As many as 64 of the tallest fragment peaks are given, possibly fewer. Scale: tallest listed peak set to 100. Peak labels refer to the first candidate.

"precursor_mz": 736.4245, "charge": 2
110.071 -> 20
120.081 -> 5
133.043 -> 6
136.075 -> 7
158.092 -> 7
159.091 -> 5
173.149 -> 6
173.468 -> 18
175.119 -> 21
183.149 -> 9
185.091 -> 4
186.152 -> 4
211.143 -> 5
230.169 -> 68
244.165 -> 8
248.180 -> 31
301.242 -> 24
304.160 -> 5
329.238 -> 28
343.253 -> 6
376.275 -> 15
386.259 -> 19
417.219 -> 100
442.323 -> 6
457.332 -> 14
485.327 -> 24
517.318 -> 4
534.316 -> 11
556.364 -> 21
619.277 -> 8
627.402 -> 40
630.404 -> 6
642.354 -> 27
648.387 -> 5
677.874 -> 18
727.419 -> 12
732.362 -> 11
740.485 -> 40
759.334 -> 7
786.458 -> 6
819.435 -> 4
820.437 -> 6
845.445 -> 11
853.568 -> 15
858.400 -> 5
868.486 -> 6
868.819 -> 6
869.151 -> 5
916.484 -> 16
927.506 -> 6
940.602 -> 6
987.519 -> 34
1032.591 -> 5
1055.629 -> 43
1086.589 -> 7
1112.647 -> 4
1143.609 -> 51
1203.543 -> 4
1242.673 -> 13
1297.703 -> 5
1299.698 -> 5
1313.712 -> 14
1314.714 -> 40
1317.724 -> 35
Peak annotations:
mz,ion
175.119,y(1) +R
417.219,y(4) +GQG
619.277,y(6) +SD
732.362,y(7) +I
845.445,y(8) +I
916.484,y(9) +A
987.519,y(10) +A
1086.589,y(11) +V
1143.609,y(12) +G
329.238,b(1) +(tmt)-V
386.259,b(2) +G
485.327,b(3) +V
556.364,b(4) +A
627.402,b(5) +A
740.485,b(6) +I
853.568,b(7) +I
940.602,b(8) +S
1055.629,b(9) +D
1112.647,b(10) +G
158.092,y(1)-NH3
301.242,a(1)
457.332,a(3)
727.419,precursor-H2O^2
230.169,whole tag
Sequences that fit:
* (tmt)-VGVAAIISDGQGR (confidence 0.99)
Mods: a TMT 6/10/11-plex tag on the N-terminus | Formula: C60[13C]4H111N18[15N]O20 | Precursor mass error: -0.9 ppm | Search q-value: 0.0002 | Taxon: Chaetomium thermophilum | Precursor neutral mass: 1470.834 Da | Residues whose order the peaks leave open: Q11-G12

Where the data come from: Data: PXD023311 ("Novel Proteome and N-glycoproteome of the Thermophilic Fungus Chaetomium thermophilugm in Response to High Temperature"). The sample derives from Thermochaetoides thermophila. The sample: strain: CGMCC 3.17990; material: mycelium; medium: CCM medium; time: 3 days growth; temperature: 30, 50 and 55 °C mixed in one TMT set; fraction: 14. The enzyme used for digestion was trypsin. MS2 spectra: HCD, acquired on Q Exactive Plus.